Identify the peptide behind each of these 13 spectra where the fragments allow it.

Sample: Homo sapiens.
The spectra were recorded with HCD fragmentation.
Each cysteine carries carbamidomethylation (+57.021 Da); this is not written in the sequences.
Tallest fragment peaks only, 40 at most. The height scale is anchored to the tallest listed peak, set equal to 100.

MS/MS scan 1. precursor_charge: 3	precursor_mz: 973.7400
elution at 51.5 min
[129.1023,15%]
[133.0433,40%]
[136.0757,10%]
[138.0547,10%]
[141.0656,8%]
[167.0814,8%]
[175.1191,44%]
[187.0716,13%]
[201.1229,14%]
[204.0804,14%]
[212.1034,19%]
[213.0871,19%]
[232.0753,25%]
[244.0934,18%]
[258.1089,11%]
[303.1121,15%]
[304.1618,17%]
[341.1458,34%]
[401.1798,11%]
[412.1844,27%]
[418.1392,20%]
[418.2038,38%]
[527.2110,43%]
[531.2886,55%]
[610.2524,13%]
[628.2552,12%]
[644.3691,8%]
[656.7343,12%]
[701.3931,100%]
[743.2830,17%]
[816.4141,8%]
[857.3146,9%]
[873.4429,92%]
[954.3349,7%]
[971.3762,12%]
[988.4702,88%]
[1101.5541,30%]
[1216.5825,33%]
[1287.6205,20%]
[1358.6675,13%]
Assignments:
mz,ion
701.3931,y6
873.4429,y8
988.4702,y9
531.2886,y4
175.1191,y1
527.2110,b5
133.0433,C(cam) immonium
418.2038,y3
341.1458,b3
1216.5825,y11
1101.5541,y10
412.1844,b4
232.0753,AC internal
1287.6205,y12
418.1392,DACA internal
213.0871,b2
244.0934,DQ internal
304.1618,y2
743.2830,b7
303.1121,ACA internal
204.0804,AC-CO internal
187.0716,AD internal
1358.6675,y13
610.2524,b6-H2O
628.2552,b6
971.3762,b9
258.1089,AAD internal
401.1798,y3-NH3
644.3691,y5
816.4141,y7
954.3349,b9-NH3
Best match: PDQADTDNNGEGDACAADIDGDGILNER picked at isotope +1, highly likely, 90%

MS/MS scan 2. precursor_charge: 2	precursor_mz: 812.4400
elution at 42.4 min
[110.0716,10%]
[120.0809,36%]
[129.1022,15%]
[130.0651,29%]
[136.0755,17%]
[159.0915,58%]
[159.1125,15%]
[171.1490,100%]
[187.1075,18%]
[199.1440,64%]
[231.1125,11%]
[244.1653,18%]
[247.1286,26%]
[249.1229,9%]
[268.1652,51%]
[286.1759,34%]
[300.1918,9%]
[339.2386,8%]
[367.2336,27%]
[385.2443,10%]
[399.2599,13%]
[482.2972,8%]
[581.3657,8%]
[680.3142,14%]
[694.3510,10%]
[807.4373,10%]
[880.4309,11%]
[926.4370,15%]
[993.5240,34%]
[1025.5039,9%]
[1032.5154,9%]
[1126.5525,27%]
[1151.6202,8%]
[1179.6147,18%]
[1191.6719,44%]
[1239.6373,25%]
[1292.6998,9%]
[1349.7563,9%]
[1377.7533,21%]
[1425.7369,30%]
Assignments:
mz,ion
171.1490,a2
199.1440,b2
159.0915,W immonium
268.1652,b3-H2O
1191.6719,b11
286.1759,b3
1425.7369,y12
1126.5525,y9
367.2336,b4-H2O
247.1286,y2
1239.6373,y10
1377.7533,b12
187.1075,VS internal
926.4370,y7
159.1125,VS-CO internal
399.2599,VSVL internal
110.0716,H immonium
385.2443,b4
1349.7563,a12
300.1918,SVL internal
1025.5039,y8
581.3657,b6-H2O
Best match: VVSVLTVLHQDWLN(deam), almost certain, 99%

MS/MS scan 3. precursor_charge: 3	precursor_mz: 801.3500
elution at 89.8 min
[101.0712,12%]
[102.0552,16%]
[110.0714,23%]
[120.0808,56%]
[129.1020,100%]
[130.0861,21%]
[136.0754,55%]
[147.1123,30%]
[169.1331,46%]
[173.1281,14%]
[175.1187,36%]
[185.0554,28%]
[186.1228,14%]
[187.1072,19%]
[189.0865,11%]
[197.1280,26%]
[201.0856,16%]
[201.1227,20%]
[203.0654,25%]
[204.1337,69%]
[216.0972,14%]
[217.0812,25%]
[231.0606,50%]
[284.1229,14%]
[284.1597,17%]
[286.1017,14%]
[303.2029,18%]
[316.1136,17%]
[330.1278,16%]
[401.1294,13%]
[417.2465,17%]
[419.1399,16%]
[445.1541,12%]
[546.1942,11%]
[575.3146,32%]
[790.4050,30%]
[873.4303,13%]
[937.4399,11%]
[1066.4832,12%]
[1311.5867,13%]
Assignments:
mz,ion
129.1020,y1-H2O
204.1337,y2
120.0808,F immonium
231.0606,b2
169.1331,PV-CO internal
575.3146,y6
790.4050,y8
147.1123,y1
197.1280,PV internal
217.0812,DT internal
203.0654,a2
130.0861,y1-NH3
187.1072,y2-NH3
303.2029,y3
417.2465,y4
284.1597,PVS internal
330.1278,b3
102.0552,E immonium
201.0856,AE internal
419.1399,DTSD internal
186.1228,y2-H2O
216.0972,SQ internal
1311.5867,y13
101.0712,Q immonium
1066.4832,y10
445.1541,b4
937.4399,y9
189.0865,TS internal
Best match: DDVDTSDFPVSSAEM(ox)SQGTNVGK, almost certain, 99%

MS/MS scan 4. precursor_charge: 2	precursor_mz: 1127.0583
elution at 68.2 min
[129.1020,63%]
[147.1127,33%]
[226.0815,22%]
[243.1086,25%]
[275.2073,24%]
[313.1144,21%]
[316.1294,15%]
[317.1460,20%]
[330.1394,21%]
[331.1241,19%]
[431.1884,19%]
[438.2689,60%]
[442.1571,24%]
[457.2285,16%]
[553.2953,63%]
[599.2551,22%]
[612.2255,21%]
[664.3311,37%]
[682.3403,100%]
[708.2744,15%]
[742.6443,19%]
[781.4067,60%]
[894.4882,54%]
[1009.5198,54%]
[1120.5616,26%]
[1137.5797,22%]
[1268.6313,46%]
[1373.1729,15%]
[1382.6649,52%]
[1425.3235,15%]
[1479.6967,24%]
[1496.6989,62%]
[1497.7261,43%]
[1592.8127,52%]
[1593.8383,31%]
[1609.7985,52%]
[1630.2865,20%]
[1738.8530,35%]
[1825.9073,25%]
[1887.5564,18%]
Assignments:
mz,ion
682.3403,y5
553.2953,y4
129.1020,y1-H2O
438.2689,y3
781.4067,y6
1009.5198,y8
894.4882,y7
1382.6649,y11
1268.6313,y10
664.3311,y5-H2O
147.1127,y1
1120.5616,y9-NH3
275.2073,y2
1137.5797,y9
457.2285,DLVE internal
Best match: R(cit)LDSELRNMQDLVEDYKK, more likely than not, 65% or RLDSELRN(deam)MQDLVEDYKK, less likely, 30%

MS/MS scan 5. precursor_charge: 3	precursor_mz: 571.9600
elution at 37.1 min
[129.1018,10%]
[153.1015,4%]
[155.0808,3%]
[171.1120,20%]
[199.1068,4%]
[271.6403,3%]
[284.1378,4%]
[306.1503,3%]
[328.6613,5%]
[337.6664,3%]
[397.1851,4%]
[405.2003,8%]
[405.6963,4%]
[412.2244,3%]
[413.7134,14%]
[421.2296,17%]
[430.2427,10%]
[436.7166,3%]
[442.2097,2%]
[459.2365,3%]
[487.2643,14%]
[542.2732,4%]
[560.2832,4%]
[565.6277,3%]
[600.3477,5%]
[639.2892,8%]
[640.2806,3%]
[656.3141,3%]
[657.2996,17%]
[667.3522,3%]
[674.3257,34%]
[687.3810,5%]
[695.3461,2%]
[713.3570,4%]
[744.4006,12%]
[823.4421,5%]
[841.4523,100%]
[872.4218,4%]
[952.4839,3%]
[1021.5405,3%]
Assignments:
mz,ion
841.4523,y8
674.3257,b6
171.1120,LG internal
421.2296,y8++
657.2996,b6-NH3
487.2643,y4
744.4006,y7
129.1018,y1-H2O
430.2427,y3
687.3810,y6
328.6613,b6-H2O++
823.4421,y8-H2O
600.3477,y5
284.1378,PW internal
872.4218,b8
560.2832,b5
542.2732,b5-H2O
199.1068,PT internal
459.2365,b4
337.6664,b6++
656.3141,b6-H2O
565.6277,parent-H2O+++
412.2244,y8-H2O++
1021.5405,y10-H2O
155.0808,PG internal
271.6403,b5-H2O++
436.7166,b8++
442.2097,b4-NH3
Best match: KMAQTNPTPGSLGPWK picked at isotope +1, highly likely, 90%

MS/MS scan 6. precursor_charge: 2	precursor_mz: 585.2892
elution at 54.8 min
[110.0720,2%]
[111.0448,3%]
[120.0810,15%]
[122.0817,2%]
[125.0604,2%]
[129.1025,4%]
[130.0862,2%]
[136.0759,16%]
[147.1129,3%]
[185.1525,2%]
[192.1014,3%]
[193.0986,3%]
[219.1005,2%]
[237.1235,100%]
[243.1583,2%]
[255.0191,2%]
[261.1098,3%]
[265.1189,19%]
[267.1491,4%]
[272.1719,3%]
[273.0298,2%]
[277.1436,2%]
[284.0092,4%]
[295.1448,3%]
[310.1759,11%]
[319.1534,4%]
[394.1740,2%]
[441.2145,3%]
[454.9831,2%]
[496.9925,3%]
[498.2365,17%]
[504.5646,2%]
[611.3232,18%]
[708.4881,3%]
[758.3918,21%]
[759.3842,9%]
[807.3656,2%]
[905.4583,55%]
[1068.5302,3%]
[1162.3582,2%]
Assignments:
mz,ion
237.1235,a2
905.4583,y7
758.3918,y6
265.1189,b2
611.3232,y5
498.2365,y4
136.0759,Y immonium
120.0810,F immonium
310.1759,y2
129.1025,y1-H2O
267.1491,FF-CO internal
147.1129,y1
441.2145,y3
1068.5302,y8
295.1448,FF internal
394.1740,b3-H2O
130.0862,y1-NH3
Best match: TYFFLGMYK, almost certain, 99%

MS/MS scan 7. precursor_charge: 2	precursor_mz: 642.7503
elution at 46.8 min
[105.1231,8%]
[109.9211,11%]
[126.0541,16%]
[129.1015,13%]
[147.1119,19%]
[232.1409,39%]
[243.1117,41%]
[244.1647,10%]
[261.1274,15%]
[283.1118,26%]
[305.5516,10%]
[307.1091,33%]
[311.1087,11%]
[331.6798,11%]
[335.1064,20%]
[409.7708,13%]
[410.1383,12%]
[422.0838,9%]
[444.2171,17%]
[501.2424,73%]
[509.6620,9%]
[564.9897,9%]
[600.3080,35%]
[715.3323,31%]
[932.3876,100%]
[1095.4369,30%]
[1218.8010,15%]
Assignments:
mz,ion
932.3876,y9
501.2424,y5
232.1409,y2
600.3080,y6
715.3323,y7
1095.4369,y10
335.1064,b2-H2O
444.2171,y4
410.1383,b3
Best match: (ac)-M(ox)YGCDVGPDGR, almost certain, 99%

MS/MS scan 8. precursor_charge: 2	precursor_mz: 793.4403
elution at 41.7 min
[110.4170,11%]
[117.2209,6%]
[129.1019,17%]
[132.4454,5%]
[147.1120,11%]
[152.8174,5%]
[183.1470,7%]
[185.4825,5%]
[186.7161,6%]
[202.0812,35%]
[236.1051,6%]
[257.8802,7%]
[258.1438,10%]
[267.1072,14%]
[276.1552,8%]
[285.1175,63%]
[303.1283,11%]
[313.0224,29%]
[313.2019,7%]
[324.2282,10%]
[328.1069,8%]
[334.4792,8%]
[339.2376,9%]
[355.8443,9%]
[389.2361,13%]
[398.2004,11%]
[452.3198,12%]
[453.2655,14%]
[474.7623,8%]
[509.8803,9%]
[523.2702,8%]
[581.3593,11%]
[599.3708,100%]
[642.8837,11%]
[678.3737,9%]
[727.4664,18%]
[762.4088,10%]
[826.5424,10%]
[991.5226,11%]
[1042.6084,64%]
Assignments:
mz,ion
599.3708,y5
1042.6084,y9
285.1175,b3-H2O
202.0812,b2
727.4664,y6
129.1019,y1-H2O
453.2655,PILE internal
389.2361,y3
452.3198,KPIL internal
303.1283,b3
147.1120,y1
398.2004,b4-H2O
581.3593,y5-H2O
826.5424,y7
258.1438,y2-H2O
324.2282,PIL internal
339.2376,KPI internal
276.1552,y2
Best match: NSTLQSEVKPILEK, almost certain, 99%

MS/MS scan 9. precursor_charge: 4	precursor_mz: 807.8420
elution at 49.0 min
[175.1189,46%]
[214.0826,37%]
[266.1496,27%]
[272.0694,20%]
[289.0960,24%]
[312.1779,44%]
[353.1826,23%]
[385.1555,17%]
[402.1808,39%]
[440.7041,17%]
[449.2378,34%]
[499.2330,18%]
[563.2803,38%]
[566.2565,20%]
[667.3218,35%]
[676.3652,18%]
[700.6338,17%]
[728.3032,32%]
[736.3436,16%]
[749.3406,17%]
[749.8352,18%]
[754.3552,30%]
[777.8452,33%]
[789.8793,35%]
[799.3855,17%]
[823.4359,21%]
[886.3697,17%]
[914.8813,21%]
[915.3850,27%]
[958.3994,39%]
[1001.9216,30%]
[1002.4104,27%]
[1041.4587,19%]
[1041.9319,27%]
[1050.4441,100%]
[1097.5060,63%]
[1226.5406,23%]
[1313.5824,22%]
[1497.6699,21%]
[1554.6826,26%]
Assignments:
mz,ion
1050.4441,y20++
1097.5060,y9
175.1189,y1
312.1779,y2
958.3994,y18++
402.1808,b3
563.2803,y4
667.3218,b6
449.2378,y3
777.8452,y14++
754.3552,b7
1001.9216,y19++
1041.9319,y20-NH3++
915.3850,y17++ isotope
266.1496,PPA internal
1554.6826,y14
289.0960,b2
1226.5406,b12
353.1826,PPAS internal
914.8813,y17++
1497.6699,y13
823.4359,y6
272.0694,b2-NH3
676.3652,y5
499.2330,b4
749.3406,y13++
700.6338,y20+++
886.3697,y16++
385.1555,b3-NH3
736.3436,b7-H2O
Best match: QCLPPASSGCAPSSGGCGPSSEGGCFLNHHR, almost certain, 99%

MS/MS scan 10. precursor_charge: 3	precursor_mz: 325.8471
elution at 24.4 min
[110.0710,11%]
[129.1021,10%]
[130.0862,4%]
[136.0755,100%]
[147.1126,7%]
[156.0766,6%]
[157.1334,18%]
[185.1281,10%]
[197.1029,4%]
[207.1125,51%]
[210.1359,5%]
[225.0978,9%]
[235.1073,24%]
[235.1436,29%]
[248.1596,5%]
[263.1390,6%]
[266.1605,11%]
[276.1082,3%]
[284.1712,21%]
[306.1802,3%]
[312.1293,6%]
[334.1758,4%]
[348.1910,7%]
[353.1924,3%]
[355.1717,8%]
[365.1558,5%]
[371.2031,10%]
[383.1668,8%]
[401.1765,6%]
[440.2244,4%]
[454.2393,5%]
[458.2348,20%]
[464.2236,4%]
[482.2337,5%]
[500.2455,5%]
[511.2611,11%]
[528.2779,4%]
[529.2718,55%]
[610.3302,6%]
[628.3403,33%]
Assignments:
mz,ion
136.0755,Y immonium
529.2718,y5
207.1125,AY-CO internal
628.3403,y6
235.1436,YV-CO internal
235.1073,AY internal
284.1712,y2
458.2348,y4
157.1334,a2
511.2611,y5-H2O
266.1605,y2-H2O
110.0710,H immonium
185.1281,b2
129.1021,y1-H2O
371.2031,y3
225.0978,SH internal
383.1668,ASSH internal
147.1126,y1
348.1910,b3
263.1390,YV internal
610.3302,y6-H2O
312.1293,SSH internal
440.2244,y4-H2O
334.1758,AYV internal
197.1029,SH-CO internal
130.0862,y1-NH3
353.1924,y3-H2O
Best match: LAYVASSHK, almost certain, 99%

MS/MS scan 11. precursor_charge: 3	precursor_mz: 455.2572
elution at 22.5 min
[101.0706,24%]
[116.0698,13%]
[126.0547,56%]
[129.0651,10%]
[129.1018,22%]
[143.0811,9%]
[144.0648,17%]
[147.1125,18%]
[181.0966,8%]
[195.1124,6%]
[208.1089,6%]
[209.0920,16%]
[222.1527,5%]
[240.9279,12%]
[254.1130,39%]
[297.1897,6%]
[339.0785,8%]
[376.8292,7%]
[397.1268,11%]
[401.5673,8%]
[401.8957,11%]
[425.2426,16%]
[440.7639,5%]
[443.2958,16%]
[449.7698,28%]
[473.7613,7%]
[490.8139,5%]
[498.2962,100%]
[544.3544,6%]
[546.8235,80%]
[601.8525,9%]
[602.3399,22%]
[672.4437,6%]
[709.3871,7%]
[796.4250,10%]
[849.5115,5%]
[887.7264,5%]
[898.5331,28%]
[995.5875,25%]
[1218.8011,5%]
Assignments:
mz,ion
498.2962,y9++
546.8235,y10++
254.1130,b2-H2O
898.5331,y8
449.7698,y8++
995.5875,y9
101.0706,Q immonium
602.3399,y11-NH3++
129.1018,y1-H2O
147.1125,y1
144.0648,b1
443.2958,y4
116.0698,a1
601.8525,y11-H2O++
297.1897,PAK internal
672.4437,y6
195.1124,PP internal
222.1527,y4++
440.7639,y8-H2O++
Best match: (ac)-TQPPPEKTPAKK, almost certain, 99%

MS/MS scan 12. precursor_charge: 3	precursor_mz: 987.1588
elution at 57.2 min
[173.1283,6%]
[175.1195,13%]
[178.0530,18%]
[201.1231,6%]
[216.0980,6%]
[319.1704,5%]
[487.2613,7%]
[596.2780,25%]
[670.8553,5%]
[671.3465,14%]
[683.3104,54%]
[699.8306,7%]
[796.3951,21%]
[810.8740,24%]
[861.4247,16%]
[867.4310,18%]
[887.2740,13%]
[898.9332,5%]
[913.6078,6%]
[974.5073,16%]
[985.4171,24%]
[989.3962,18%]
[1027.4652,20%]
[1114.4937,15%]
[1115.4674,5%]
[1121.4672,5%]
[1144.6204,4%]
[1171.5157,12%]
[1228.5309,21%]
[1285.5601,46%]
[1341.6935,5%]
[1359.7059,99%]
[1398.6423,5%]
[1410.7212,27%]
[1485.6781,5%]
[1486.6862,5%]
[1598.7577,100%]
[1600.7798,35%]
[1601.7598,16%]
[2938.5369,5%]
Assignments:
mz,ion
1598.7577,y17
683.3104,y7
1285.5601,y14
596.2780,y6
1228.5309,y13
796.3951,y8
1027.4652,y10
867.4310,y9
1114.4937,y11
175.1195,y1
1171.5157,y12
699.8306,y15++
173.1283,SL-CO internal
201.1231,SL internal
319.1704,y3
1486.6862,y16 isotope
1485.6781,y16
1398.6423,y15
Best match: (ac)-GSRSLYGLGGSKRISIGGGSCAISGGYGSR, highly likely, 90%

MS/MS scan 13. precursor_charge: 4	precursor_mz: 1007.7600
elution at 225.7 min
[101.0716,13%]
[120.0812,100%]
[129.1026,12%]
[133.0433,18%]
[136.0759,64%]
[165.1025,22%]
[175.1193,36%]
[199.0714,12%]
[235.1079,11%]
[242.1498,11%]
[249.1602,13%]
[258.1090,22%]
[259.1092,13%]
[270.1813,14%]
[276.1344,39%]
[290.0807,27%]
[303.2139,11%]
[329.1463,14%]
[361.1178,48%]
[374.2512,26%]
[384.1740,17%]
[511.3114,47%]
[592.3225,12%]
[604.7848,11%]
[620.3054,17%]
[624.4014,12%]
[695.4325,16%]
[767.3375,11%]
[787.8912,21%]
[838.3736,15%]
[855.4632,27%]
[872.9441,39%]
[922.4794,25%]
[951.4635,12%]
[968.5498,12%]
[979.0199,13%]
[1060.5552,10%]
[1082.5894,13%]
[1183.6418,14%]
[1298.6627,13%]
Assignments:
mz,ion
120.0812,F immonium
136.0759,Y immonium
361.1178,EAC internal
511.3114,y4
276.1344,FQ internal
872.9441,y15++
175.1193,y1
290.0807,CE internal
855.4632,y7
374.2512,y3
922.4794,y16++
258.1090,QE internal
787.8912,y13++
133.0433,C(cam) immonium
695.4325,y6
329.1463,QEA internal
270.1813,LVG internal
1183.6418,y10
979.0199,y17++
1082.5894,y9
101.0716,Q immonium
1298.6627,y11
968.5498,y8
592.3225,y10++
624.4014,y5
303.2139,y2
235.1079,AY internal
242.1498,LQ internal
1060.5552,y18++
Best match: LRFQSSAVM(ox)ALQEACEAYLVGLFEDTNLCAIHAKR, highly likely, 90%